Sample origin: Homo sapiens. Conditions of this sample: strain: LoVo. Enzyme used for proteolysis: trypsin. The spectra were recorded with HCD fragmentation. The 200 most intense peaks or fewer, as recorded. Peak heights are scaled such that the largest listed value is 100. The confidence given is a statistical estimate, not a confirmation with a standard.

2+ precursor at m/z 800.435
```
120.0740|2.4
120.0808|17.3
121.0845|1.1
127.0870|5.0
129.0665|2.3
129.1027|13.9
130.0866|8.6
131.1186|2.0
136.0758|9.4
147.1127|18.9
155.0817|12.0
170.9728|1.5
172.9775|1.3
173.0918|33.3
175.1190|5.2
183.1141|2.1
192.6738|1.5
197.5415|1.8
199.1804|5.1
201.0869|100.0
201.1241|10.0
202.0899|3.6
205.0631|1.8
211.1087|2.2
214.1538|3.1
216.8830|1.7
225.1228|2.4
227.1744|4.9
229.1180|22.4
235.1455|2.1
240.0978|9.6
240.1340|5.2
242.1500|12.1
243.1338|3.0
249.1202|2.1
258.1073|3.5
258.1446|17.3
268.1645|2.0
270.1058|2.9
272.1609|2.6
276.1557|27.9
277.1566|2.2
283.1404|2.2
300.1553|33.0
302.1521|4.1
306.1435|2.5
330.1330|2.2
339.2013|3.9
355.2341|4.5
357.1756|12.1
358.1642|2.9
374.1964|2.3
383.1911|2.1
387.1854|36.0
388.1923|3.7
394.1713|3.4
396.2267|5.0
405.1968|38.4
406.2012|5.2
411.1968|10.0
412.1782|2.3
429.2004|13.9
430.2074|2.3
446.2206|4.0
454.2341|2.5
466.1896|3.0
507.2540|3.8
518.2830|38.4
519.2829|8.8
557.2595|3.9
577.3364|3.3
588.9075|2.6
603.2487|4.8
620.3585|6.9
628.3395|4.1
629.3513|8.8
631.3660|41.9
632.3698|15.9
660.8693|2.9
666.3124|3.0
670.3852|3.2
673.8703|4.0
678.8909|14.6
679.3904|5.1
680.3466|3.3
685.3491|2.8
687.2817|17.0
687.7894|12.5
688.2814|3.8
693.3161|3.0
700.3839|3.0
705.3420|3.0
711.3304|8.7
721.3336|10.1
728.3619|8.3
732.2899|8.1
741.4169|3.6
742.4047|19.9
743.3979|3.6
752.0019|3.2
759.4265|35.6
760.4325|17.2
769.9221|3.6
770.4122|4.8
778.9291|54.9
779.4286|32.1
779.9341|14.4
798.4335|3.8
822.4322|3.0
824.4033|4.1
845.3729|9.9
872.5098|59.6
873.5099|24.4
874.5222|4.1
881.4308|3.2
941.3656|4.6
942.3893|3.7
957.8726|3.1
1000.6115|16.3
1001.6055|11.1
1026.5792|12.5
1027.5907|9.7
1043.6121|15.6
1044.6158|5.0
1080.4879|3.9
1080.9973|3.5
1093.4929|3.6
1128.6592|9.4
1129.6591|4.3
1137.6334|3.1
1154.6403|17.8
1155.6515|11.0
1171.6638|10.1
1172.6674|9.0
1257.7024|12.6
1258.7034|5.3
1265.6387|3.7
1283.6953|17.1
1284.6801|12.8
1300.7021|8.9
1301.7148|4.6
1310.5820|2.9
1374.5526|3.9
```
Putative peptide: AEVEQK[+43.0058]LQLLEEK 99%
Modified residues: carbamylation on K6
Formula: C69H118N18O25
Theoretical neutral mass: 1598.8516 Da
Cleavages seen: 11 of 12
Protein match: Cell division cycle and apoptosis regulator protein 1 (CCAR1, Q8IX12)
Protein positions: 1049-1061
Measured neutral mass: 1598.855 Da
Residues the ladder does not order: A1-E2
Annotated peaks:
b2	201.09
y7	872.51
y5	631.37
y4	518.28
y3	405.20
y3-H2O	387.19
y6	759.43
a2	173.09
b3	300.16
y2	276.16
y7 isotope	873.51
int. EV	229.12
y6-NH3	742.40
y1	147.11
y9-NH3	1154.64
y2-H2O	258.14
y6 isotope	760.43
y10-NH3	1283.70
y5 isotope	632.37
y8	1043.61
y1-H2O	129.10
b4	429.20
y8-NH3	1026.58
int. VEQ	357.18
int. LQ	242.15
y9-NH3 isotope	1155.65
y9	1171.66
int. EV-CO	201.12
y8-NH3 isotope	1027.59
int. EQ-H2O	240.10
y9 isotope	1172.67
y10	1300.70
y4 isotope	519.28
b6-NH3	711.33
y1-NH3	130.09
b6	728.36
y3 isotope	406.20
int. LL-CO	199.18
y8 isotope	1044.62
int. LL	227.17
y10 isotope	1301.71
int. LQL	355.23
b5	557.26
y3-H2O isotope	388.19
b2 isotope	202.09
y6-H2O	741.42
int. EQ	258.11
y9-H2O++	577.34
int. LQ-CO	214.15
int. LE	243.13
int. EVE	358.16
a3	272.16
int. LE-H2O	225.12
b4 isotope	430.21
y2 isotope	277.16
int. EV-H2O	211.11